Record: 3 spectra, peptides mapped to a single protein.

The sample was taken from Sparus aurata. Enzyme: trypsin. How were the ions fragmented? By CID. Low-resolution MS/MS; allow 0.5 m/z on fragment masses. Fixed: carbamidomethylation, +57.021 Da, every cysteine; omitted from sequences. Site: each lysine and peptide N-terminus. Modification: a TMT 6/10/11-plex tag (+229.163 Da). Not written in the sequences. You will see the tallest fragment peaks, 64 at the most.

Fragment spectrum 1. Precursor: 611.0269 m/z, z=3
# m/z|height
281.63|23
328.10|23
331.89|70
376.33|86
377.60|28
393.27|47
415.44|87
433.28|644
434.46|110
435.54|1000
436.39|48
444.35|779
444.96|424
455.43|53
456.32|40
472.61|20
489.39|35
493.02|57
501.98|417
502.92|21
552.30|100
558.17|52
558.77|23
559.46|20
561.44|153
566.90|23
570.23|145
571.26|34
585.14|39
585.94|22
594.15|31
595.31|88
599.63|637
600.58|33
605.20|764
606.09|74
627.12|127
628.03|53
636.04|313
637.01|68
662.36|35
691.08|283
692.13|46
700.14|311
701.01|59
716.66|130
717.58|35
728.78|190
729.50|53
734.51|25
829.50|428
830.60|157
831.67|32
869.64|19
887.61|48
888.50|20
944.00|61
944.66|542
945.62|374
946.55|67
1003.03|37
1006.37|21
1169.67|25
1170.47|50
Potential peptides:
* YPLLIDPQTQGK (prob. 99%)
Identified fragments: 444.35 (y(6)²⁺), 605.20 (precursor-H2O³⁺), 433.28 (y(2)), 944.66 (b(6)), 829.50 (b(5)), 501.98 (y(7)²⁺), 945.62 (b(6) M+1), 636.04 (b(9)²⁺), 700.14 (b(10)²⁺), 691.08 (b(10)-H2O²⁺), 728.78 (b(11)²⁺), 830.60 (b(5) M+1), 561.44 (y(3)), 716.66 (b(4)), 627.12 (b(9)-H2O²⁺), 434.46 (y(2) M+1), 415.44 (y(2)-H2O or b(5)²⁺), 376.33 (y(1)), 331.89 (y(4)²⁺), 887.61 (y(6)), 393.27 (b(1)), 662.36 (y(4)), 717.58 (b(4) M+1), 1169.67 (b(8)), 888.50 (y(6) M+1), 869.64 (y(6)-H2O)

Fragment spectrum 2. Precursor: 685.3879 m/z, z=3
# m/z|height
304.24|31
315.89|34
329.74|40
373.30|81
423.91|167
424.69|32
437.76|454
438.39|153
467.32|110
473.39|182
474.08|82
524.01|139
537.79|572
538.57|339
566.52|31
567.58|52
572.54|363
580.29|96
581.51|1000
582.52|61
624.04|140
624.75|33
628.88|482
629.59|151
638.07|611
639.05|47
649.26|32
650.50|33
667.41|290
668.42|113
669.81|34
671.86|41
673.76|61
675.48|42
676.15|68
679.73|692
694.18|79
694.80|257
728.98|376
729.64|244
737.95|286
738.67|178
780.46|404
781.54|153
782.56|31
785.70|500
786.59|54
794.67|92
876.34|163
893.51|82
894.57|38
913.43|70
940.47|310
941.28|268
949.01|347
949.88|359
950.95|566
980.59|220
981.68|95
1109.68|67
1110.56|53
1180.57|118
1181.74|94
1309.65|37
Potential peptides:
* KASEAESILSLYER (prob. 99%)
Identified fragments: 581.51 (b(7)²⁺), 679.73 (precursor-H2O³⁺), 638.07 (b(8)²⁺), 537.79 (b(6)²⁺), 785.70 (b(11)-H2O²⁺), 628.88 (b(8)-H2O²⁺), 437.76 (b(4)²⁺), 780.46 (y(6)), 728.98 (b(10)-H2O²⁺), 572.54 (b(7)-H2O²⁺), 940.47 (b(13)²⁺), 667.41 (y(5)), 737.95 (b(10)²⁺), 694.80 (b(9)²⁺), 980.59 (y(8)), 473.39 (b(5)²⁺), 876.34 (b(12)²⁺), 781.54 (y(6) M+1), 1180.57 (y(10)), 668.42 (y(5) M+1), 467.32 (y(3)), 580.29 (y(4)), 981.68 (y(8) M+1), 1181.74 (y(10) M+1), 794.67 (b(11)²⁺), 893.51 (y(7)), 373.30 (b(3)²⁺), 1109.68 (y(9)), 1110.56 (y(9) M+1), 329.74 (b(2)²⁺), 894.57 (y(7) M+1), 1309.65 (y(11)), 649.26 (y(5)-H2O), 304.24 (y(2))

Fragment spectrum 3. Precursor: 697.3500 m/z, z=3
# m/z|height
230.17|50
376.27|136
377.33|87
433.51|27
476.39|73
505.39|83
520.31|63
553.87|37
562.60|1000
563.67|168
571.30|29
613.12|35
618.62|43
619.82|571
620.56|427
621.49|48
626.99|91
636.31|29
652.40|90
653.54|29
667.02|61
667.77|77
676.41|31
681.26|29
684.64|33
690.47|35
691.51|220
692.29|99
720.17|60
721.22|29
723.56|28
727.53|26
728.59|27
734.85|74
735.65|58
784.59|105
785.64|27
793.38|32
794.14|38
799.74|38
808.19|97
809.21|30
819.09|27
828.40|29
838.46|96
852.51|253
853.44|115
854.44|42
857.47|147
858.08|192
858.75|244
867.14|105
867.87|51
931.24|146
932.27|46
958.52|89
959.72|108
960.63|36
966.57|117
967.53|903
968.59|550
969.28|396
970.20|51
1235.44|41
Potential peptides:
* FVCSEDREWFEK (prob. 99%)
Identified fragments: 562.60 (y(6)²⁺ or b(7)²⁺), 967.53 (y(5)), 619.82 (y(7)²⁺), 968.59 (y(5) M+1), 852.51 (b(5)), 691.51 (precursor-H2O³⁺), 858.08 (b(11)²⁺), 857.47 (y(11)²⁺), 376.27 (y(1)), 853.44 (b(5) M+1), 784.59 (b(10)-H2O²⁺), 808.19 (y(10)²⁺), 838.46 (y(4)), 626.99 (b(8)²⁺), 652.40 (y(3)), 505.39 (y(2)), 476.39 (b(2)), 793.38 (b(10)²⁺), 653.54 (y(3) M+1), 636.31 (b(3))

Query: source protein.
Dynein axonemal heavy chain 8 (DNAH8, A0A671YVZ2).